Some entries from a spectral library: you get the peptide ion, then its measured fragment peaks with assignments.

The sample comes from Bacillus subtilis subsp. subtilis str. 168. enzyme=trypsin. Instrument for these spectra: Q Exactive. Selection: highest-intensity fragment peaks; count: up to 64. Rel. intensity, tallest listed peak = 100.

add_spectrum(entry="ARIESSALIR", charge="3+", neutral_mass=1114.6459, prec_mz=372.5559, peaks={102.06: (15, "imm E"), 104.05: 26, 110.07: 20, 116.07: 9, 120.08: 9, 129.05: 13, 129.07: 7, 129.10: 21, 130.05: 8, 130.09: 10, 131.08: (9, "internal SA-CO"), 141.07: (13, "internal SA-H2O"), 143.08: 26, 143.12: 7, 147.07: 8, 147.11: 24, 156.08: 6, 156.11: 8, 157.13: 17, 158.09: (10, "y1-NH3"), 159.08: (24, "internal SA"), 167.08: 44, 172.12: 9, 175.12: (80, "y1"), 186.09: 13, 191.08: 14, 199.18: 18, 211.12: (32, "b2-NH3"), 211.89: 10, 215.14: 6, 217.14: 22, 225.10: 10, 228.15: (31, "b2"), 271.18: (19, "y2-NH3"), 285.01: 26, 286.01: 65, 288.20: (89, "y2"), 304.02: 6, 307.67: 7, 313.23: (6, "a3"), 341.23: (13, "b3"), 354.16: 6, 355.07: 10, 356.07: 82, 375.23: 13, 401.29: (100, "y3"), 442.28: (8, "a4"), 470.27: (36, "b4"), 472.33: (52, "y4"), 488.32: 11, 501.34: 8, 525.34: 16, 529.31: (7, "a5"), 539.29: (26, "b5-H2O"), 557.31: (17, "b5"), 559.36: (32, "y5"), 599.31: 17, 614.32: 27, 616.34: (8, "a6"), 626.33: (21, "b6-H2O"), 644.33: (12, "b6"), 687.37: (7, "a7"), 715.37: (11, "b7"), 727.41: 6})
P(correct): 99%

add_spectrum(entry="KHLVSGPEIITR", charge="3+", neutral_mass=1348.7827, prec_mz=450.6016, peaks={102.06: (11, "imm E"), 110.07: (100, "imm H"), 113.07: 5, 115.09: 5, 116.07: 3, 120.08: 6, 129.07: 21, 129.10: 29, 136.08: 29, 138.09: 3, 143.12: 19, 155.08: 5, 157.13: 46, 158.09: (5, "y1-NH3"), 159.11: 5, 166.06: 4, 167.09: 5, 171.11: 17, 173.09: 7, 175.12: (66, "y1"), 185.13: 12, 185.17: 5, 195.09: 16, 197.13: 64, 201.12: 8, 221.10: 9, 224.04: 3, 226.08: 4, 227.10: 6, 229.12: 8, 231.12: 4, 244.09: 3, 249.10: 9, 249.16: 12, 267.11: 8, 272.17: 18, 276.17: (8, "y2"), 301.12: 3, 305.06: 3, 306.12: 8, 308.12: 3, 310.18: 12, 323.10: 3, 338.18: 3, 389.25: (13, "y3"), 393.26: 4, 400.18: 3, 425.21: 28, 434.24: 5, 472.20: 8, 496.29: 5, 502.33: (18, "y4"), 525.73: 3, 562.27: 16, 613.36: (7, "y5-H2O"), 622.37: (5, "b6"), 623.35: 3, 631.38: (10, "y5"), 652.30: 6, 715.29: 3, 716.29: 11, 725.33: 12, 782.37: 3, 913.40: 36})
P(correct): 99%

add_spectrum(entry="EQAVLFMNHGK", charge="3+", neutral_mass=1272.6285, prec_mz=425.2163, peaks={102.06: (4, "a1"), 110.07: (10, "imm H"), 120.08: (39, "imm F"), 129.07: 16, 129.10: (25, "y1-H2O"), 130.09: (15, "y1-NH3"), 136.08: 100, 143.12: 10, 146.06: 6, 147.11: (28, "y1"), 157.13: 6, 171.11: 4, 174.05: 8, 175.12: 3, 185.13: 5, 185.16: 4, 186.12: (5, "y2-H2O"), 189.07: 22, 189.09: 3, 200.03: 3, 204.13: (14, "y2"), 212.01: 5, 212.10: 4, 217.06: 3, 220.12: 5, 221.10: 7, 233.17: 5, 240.10: (12, "b2-H2O"), 240.13: 5, 248.11: 9, 249.10: 20, 249.12: 3, 249.16: 44, 258.11: (13, "b2"), 258.14: 17, 266.12: 7, 276.15: 15, 306.12: 6, 311.14: (6, "b3-H2O"), 317.22: 13, 319.11: 8, 336.13: 3, 341.19: (3, "y3"), 347.10: 3, 371.20: 3, 393.15: 5, 423.22: 14, 432.25: 5, 455.24: (4, "y4"), 462.17: 3, 488.20: 4, 489.18: 7, 503.28: 5, 506.21: 10, 507.20: 18, 524.22: 7, 574.32: 33, 586.28: (4, "y5"), 619.30: 3, 622.25: 3, 639.27: 7, 687.40: 7, 733.35: (4, "y6"), 846.41: 3})
P(correct): 99%

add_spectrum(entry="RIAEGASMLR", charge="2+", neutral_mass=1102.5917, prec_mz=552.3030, peaks={104.05: (1, "imm M"), 112.09: (1, "imm R-NH3"), 129.10: 4, 157.11: (3, "y1-H2O"), 157.13: 2, 158.09: (2, "y1-NH3"), 159.08: 2, 175.12: (12, "y1"), 183.15: 2, 185.13: 2, 210.51: 2, 225.17: 2, 271.18: (2, "y2-NH3"), 288.12: 2, 395.72: 1, 470.27: (1, "b4"), 543.30: (1, "precursor-H2O^2+"), 634.34: (2, "y6"), 684.37: 1, 685.36: (2, "b7"), 788.42: (1, "a8"), 802.42: 3, 816.41: (4, "b8"), 834.42: (3, "y8"), 901.49: (2, "a9"), 929.49: (3, "b9"), 947.50: (4, "y9"), 1044.55: 2, 1086.58: 12, 1103.60: (100, "precursor")})
P(correct): 99%

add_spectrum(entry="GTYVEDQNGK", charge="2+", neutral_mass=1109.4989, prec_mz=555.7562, peaks={113.07: 4, 119.05: 2, 129.10: (5, "y1-H2O"), 130.09: (2, "y1-NH3"), 131.08: (9, "a2"), 136.08: (100, "imm Y"), 141.07: (2, "b2-H2O"), 147.11: (2, "y1"), 159.08: (7, "b2"), 175.12: 2, 204.13: (5, "y2"), 210.76: 5, 215.08: 3, 229.12: (2, "internal VE"), 235.14: (21, "internal YV-CO"), 237.12: (3, "internal TY-CO"), 243.08: 2, 244.09: (2, "internal DQ"), 263.14: (5, "internal YV"), 265.12: (1, "internal TY"), 276.14: 3, 301.15: (3, "y3-NH3"), 304.13: (24, "b3-H2O"), 314.15: 4, 318.18: (7, "y3"), 322.14: (5, "b3"), 332.17: 1, 355.12: 1, 364.14: 1, 393.21: 1, 428.23: (2, "y4-H2O"), 429.21: (6, "y4-NH3"), 446.24: (5, "y4"), 465.76: 2, 544.24: (1, "y5-NH3"), 561.26: (10, "y5"), 672.29: (5, "y6-H2O"), 673.28: (2, "y6-NH3"), 690.31: (32, "y6"), 772.35: (2, "y7-NH3"), 789.38: (21, "y7"), 935.43: 1, 952.44: (6, "y8"), 1045.54: 6})
P(correct): 99%